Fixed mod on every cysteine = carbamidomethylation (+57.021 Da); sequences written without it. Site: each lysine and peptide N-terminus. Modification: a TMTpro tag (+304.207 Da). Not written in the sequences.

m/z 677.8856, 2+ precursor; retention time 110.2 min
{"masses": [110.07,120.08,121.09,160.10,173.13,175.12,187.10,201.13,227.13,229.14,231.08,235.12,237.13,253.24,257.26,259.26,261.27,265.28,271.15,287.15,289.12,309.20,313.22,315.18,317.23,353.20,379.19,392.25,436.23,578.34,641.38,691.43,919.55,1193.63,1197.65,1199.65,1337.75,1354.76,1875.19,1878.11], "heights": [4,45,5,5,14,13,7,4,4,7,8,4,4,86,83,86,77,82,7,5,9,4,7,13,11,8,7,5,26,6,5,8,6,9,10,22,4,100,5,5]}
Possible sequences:
#1 SVSLLDGGFR	90%
Mods: only the fixed ones
Calculated mass: 1353.7577 Da
Error: -0.8 ppm
Share of listed intensity explained: 14%
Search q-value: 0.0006
Protein match: Sulfurtransferase (Mpst, A0A9J7FGE5)
Species: Cricetulus griseus
Precursor neutral mass: 1353.757 Da
Stretches of unproven order: V2-S3, L5-D6, G7-F9
Fragment ions:
- 120.08: immonium F
- 436.23: y4
- 175.12: y1
- 691.43: b4
- 578.34: b3
- 919.55: b6
- 392.25: b1
- 121.09: immonium F M+1

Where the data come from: The sample comes from Cricetulus griseus. Recorded for this sample: run type: fraction series; strain: CHO-K1 GS; material: cells; extract: tryptic peptides, high pH reversed-phase fraction; fraction: fraction 3. Protein cleavage by trypsin. Analysis was carried out on timsTOF Pro.